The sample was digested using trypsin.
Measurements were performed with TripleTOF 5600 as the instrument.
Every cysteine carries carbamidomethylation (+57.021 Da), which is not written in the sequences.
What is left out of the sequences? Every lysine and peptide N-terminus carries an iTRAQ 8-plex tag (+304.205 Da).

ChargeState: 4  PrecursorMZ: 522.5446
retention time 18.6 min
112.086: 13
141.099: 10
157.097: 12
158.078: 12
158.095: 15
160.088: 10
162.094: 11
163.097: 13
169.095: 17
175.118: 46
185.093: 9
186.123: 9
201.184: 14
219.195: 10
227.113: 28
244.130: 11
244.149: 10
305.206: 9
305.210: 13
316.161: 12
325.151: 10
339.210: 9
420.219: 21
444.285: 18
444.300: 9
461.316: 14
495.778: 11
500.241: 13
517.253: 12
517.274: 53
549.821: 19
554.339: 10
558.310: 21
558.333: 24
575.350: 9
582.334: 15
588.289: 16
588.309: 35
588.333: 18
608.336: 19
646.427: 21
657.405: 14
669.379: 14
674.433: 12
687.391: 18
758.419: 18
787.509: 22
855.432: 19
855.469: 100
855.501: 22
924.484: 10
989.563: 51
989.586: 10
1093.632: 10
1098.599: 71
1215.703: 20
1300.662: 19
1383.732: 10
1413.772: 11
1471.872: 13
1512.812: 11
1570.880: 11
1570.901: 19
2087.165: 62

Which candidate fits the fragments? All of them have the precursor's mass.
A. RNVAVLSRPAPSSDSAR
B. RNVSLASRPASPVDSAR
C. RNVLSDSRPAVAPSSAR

Candidate C, RNVLSDSRPAVAPSSAR.

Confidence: secure
Fragment matches:
112.09: Imm-R-NH3
157.10: internal PS-CO
158.10: y1-NH3
175.12: y1
185.09: internal PS
316.16: y3-NH3
420.22: y4
461.32: b1
500.24: y5-NH3
517.27: y5
558.33: b2-NH3
575.35: b2
588.31: y6
608.34: b8-NH3^2
646.43: a3
657.41: b3-NH3
669.38: y7-H2O
674.43: b3
687.39: y7
758.42: y8
787.51: b4
855.47: y9
989.56: b6
1098.60: y11
1300.66: y13
1413.77: y14
1512.81: y15
1570.90: b12
2087.17: precursor